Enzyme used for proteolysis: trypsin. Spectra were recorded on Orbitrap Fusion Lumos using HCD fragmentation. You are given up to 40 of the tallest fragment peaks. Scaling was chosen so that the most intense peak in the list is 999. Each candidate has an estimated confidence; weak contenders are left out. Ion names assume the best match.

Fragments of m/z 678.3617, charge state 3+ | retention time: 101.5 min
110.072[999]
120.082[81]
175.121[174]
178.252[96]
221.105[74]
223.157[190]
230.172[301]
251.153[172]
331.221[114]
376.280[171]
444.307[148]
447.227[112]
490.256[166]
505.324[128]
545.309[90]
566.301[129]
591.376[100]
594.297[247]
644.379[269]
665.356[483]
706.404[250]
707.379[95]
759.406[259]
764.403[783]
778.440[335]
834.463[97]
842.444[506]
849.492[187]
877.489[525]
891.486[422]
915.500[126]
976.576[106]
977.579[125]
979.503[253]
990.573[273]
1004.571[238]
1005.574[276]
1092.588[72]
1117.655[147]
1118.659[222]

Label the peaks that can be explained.
y1 175.12, y4 545.31, y5 644.38, y6 759.41, b2 447.23, b3 594.30, b4 707.38, b5 764.40, b6 877.49, b7 990.57, y7-CH4SO 842.44, y8-CH4SO 979.50, y9-CH4SO 1092.59, a3 566.30, a6 849.49, internal LH-CO 223.16, internal LH 251.15, imm(H) 110.07, imm(F) 120.08, intact tag 230.17

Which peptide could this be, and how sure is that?
[+229.1629]-C[+57.0215]GFLGLLHM[+15.9949]DVIQER
Certainty: 99%

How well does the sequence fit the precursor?
Theory gives m/z 678.3552; the error is then +9.6 ppm.